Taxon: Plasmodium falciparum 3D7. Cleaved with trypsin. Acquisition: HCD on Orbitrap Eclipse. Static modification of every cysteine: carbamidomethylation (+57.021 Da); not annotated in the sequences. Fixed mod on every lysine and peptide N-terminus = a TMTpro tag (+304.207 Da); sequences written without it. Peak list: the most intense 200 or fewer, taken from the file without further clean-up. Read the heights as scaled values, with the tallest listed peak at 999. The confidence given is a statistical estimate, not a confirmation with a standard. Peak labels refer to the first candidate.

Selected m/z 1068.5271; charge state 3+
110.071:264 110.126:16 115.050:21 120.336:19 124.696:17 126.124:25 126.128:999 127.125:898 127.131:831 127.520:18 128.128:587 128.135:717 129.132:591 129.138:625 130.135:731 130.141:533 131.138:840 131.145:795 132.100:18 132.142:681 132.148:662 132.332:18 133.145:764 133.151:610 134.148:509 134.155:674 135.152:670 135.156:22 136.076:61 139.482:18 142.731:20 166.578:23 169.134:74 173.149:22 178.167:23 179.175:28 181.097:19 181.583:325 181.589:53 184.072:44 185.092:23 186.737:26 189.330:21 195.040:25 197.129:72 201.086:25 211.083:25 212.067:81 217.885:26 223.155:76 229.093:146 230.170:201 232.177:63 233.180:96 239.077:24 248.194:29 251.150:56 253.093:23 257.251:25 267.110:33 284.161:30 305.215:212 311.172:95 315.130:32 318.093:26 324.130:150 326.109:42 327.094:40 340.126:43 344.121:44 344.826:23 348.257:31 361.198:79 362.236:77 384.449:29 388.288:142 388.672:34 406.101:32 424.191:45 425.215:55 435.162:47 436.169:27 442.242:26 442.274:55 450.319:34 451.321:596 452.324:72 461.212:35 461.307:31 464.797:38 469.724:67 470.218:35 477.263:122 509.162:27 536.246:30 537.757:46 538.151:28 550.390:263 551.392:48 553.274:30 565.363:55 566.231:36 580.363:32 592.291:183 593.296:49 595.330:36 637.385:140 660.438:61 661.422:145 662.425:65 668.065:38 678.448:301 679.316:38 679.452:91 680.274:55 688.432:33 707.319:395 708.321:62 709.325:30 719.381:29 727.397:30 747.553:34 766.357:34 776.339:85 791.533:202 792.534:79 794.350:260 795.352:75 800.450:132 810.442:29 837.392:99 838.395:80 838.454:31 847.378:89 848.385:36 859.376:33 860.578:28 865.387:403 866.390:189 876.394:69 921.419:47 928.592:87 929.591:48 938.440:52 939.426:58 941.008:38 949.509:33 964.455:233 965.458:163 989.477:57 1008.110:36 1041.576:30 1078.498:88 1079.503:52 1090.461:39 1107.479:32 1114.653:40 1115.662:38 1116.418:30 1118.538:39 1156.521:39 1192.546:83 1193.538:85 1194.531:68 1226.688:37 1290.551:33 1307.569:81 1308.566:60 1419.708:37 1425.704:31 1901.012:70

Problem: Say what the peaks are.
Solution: reporter ion 126.128 | reporter ion 127.125 | reporter ion 131.138 | reporter ion 127.131 | reporter ion 131.145 | reporter ion 133.145 | reporter ion 130.135 | reporter ion 128.135 | reporter ion 132.142 | reporter ion 134.155 | reporter ion 135.152 | reporter ion 132.148 | reporter ion 129.138 | reporter ion 133.151 | y1 451.321 | reporter ion 129.132 | reporter ion 128.128 | reporter ion 130.141 | reporter ion 134.148 | b6 865.387 | b4 707.319 | y3 678.448 | H immonium 110.071 | y2 550.390 | b5 794.350 | b7 964.455 | whole tag 305.215 | y4 791.533 | b6 iso1 866.390 | b3 592.291 | b7 iso1 965.458 | int GEH 324.130 | int NN 229.093 | y3-NH3 661.422 | b2 477.263 | a6 837.392 | int PVN 311.172 | y3 iso1 679.452 | b6-H2O 847.378 | b8 1078.498 | y5 928.592 | b5-H2O 776.339 | b9 1192.546 | a6 iso1 838.395 | y4 iso1 792.534 | b1 362.236 | int HI-CO 223.155 | b5 iso1 795.352 | int PV-CO 169.134 | int PV 197.129 | y1 iso1 452.324 | y3-NH3 iso1 662.425 | b4 iso1 708.321 | y3-H2O 660.438 | int HI 251.150 | int PVNN 425.215 | b8 iso1 1079.503 | b3 iso1 593.296 | y5 iso1 929.591 | y2 iso1 551.392 | y7 1114.653 | y7 iso1 1115.662 | y5^2 464.797 | b6-H2O iso1 848.385 | a5 766.357 | int EH 267.110 | y15^2 949.509 | int QGE 315.130 | int SPV 284.161 | int PVNNQ 553.274 | y10-NH3^2 727.397 | b4 iso2 709.325 | int DDS 318.093 | reporter ion 126.124 | int SP 185.092 | reporter ion 135.156

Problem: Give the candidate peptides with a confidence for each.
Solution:
1. GDDDSAVNNNGSSPVNNQGEHIQVK - 0.99

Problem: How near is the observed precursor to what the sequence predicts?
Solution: The theoretical m/z is 1068.5318, which gives an error of -4.4 ppm.

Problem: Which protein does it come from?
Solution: Small ubiquitin-related modifier (PF3D7_0505800, Q8I444), residues 2 to 26.